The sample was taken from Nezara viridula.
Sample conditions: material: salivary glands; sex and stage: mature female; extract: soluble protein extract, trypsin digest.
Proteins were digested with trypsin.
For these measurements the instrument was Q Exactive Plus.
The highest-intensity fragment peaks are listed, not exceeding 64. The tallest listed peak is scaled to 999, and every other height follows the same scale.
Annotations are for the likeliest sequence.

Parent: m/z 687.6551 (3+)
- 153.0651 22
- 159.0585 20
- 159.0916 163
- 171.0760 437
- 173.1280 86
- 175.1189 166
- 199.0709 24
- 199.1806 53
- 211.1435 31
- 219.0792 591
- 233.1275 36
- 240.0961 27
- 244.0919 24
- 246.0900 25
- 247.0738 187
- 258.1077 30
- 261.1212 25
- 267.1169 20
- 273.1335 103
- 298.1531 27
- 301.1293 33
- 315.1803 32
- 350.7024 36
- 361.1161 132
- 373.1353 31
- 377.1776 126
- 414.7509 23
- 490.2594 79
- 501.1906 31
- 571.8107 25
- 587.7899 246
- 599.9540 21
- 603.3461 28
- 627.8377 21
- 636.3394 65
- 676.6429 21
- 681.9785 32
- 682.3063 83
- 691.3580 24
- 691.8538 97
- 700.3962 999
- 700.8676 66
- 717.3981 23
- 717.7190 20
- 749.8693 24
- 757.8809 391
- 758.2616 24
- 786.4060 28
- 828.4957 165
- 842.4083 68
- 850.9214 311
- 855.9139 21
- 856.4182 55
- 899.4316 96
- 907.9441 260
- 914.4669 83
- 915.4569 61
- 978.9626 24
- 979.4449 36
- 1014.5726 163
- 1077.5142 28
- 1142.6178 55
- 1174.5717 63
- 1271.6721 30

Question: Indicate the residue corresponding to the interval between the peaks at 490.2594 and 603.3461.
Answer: The gap comes to 113.0867. The residue that fits is leucine or isoleucine (L/I), residue mass 113.0841.

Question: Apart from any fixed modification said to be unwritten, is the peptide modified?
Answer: Modifications to report: none.

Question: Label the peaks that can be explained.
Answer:
* 175.1189 = y1
* 377.1776 = y3
* 490.2594 = y4
* 603.3461 = y5
* 700.3962 = y6
* 350.7024 = y6 2+
* 828.4957 = y7
* 414.7509 = y7 2+
* 1014.5726 = y8
* 1142.6178 = y9
* 1271.6721 = y10
* 636.3394 = y10 2+
* 757.8809 = y12 2+
* 850.9214 = y13 2+
* 907.9441 = y14 2+
* 247.0738 = b2
* 361.1161 = b3
* 691.3580 = y11-H2O 2+
* 691.8538 = y11-NH3 2+
* 842.4083 = y13-NH3 2+
* 899.4316 = y14-NH3 2+
* 219.0792 = a2
* 681.9785 = parent-NH3 3+
* 211.1435 = int PL
* 240.0961 = int QE-H2O
* 244.0919 = int DQ
* 246.0900 = int MN
* 258.1077 = int QE
* 273.1335 = int NW-CO
* 301.1293 = int NW
* 315.1803 = int WK
* 373.1353 = int DQE
* 501.1906 = int DQEQ
* 159.0916 = immonium W

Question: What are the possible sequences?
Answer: DMNWDQEQWKPLISDR, 99%

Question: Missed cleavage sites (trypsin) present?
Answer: Zero missed sites.

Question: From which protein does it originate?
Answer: DNA helicase (NEZAVI_LOCUS15755, A0A9P0HUA8), residues 114 to 129.

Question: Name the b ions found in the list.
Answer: b2 and b3.

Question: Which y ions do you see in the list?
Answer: y1, y3, y4, y5, y6, y7, y8, y9, y10, y12, y13 and y14.